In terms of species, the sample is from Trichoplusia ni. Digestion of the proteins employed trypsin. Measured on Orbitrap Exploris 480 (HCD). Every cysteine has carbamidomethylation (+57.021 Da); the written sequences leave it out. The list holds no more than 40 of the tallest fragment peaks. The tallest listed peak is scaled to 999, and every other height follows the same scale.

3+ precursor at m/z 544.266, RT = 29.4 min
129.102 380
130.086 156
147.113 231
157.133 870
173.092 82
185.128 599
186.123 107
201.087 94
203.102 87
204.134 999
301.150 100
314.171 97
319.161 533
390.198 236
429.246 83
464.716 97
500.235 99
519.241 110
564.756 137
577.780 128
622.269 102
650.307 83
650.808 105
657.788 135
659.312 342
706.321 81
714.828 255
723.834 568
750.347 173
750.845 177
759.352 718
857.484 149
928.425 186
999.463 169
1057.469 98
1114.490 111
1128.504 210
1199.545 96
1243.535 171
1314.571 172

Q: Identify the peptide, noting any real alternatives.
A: LAEYIRHNDEAN[Deamidated]GK, probability 0.99

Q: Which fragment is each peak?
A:
  129.10 y(1)-H2O
  130.09 y(1)-NH3
  147.11 y(1)
  157.13 a(2)
  173.09 internal AE-CO
  185.13 b(2)
  186.12 y(2)-H2O
  201.09 internal AE
  204.13 y(2)
  301.15 y(3)-H2O
  314.17 b(3)
  319.16 y(3)
  390.20 y(4)
  519.24 y(5)
  577.78 y(10)^2
  650.31 y(11)-H2O^2
  650.81 y(11)-H2O^2 iso1
  659.31 y(11)^2
  714.83 y(12)-H2O^2
  723.83 y(12)^2
  750.35 y(13)-H2O^2
  750.85 y(13)-NH3^2
  759.35 y(13)^2

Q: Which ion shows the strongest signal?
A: The peak at m/z 204.134 belongs to y(2), i.e. the last 2 residues (GK), charge 1+.

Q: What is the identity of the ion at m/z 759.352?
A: At m/z 759.352 the ion is y(13)^2, which denotes the last 13 residues (AEYIRHNDEANGK), charge 2+.

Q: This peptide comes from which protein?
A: Protein purity of essence (LOC113494523, A0A7E5VK81), residues 5201 to 5214.

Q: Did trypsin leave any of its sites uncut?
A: It contains 1, located after R6.